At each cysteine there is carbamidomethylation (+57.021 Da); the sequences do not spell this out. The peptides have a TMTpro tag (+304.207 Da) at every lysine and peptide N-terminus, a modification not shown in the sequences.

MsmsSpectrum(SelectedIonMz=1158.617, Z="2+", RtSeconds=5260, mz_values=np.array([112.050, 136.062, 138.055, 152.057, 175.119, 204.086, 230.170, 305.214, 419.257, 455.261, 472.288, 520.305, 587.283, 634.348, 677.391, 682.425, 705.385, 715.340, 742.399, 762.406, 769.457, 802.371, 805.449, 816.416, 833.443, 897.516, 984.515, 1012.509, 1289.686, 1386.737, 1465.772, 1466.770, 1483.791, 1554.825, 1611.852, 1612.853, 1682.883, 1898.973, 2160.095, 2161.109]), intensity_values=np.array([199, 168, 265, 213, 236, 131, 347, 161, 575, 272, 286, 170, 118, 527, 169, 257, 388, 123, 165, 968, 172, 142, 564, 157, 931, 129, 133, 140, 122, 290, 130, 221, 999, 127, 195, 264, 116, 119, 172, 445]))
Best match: NTNAGAPPGTAYQSPLPLSR
How sure: 0.99
Mods: only the fixed ones
Elemental formula: C95[13C]7H163N27[15N]2O32
Monoisotopic mass: 2315.2194 Da
Share of listed intensity explained: 77%
Cleavages seen: 13 of 19
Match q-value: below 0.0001
Protein: 2-oxoglutarate dehydrogenase complex component E1 (OGDH, Q02218)
Location: 82-101
Neutral mass: 2315.219 Da
Explained peaks: y1 175.119, y4 472.288, y6 682.425, y7 769.457, y8 897.516, y12 1289.686, y13 1386.737, y14 1483.791, y14 2+ 742.399, y15 1554.825, y16 1611.852, y17 1682.883, b1 419.257, b2 520.305, b3 634.348, b4 705.385, b5 762.406, b6 833.443, y4-NH3 455.261, y14-H2O 1465.772, y14-NH3 1466.770, b6-NH3 816.416, a4 677.391, a6 805.449, int PPGTAY 587.283, whole tag 305.214, y16 13C 1612.853

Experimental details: Species: Homo sapiens. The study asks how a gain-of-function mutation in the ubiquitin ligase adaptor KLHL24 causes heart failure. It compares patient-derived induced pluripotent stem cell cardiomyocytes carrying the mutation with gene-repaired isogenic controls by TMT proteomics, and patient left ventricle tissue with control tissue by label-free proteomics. Digestion protease: trypsin. MS instrument: Orbitrap Exploris 480 | fragmentation: HCD.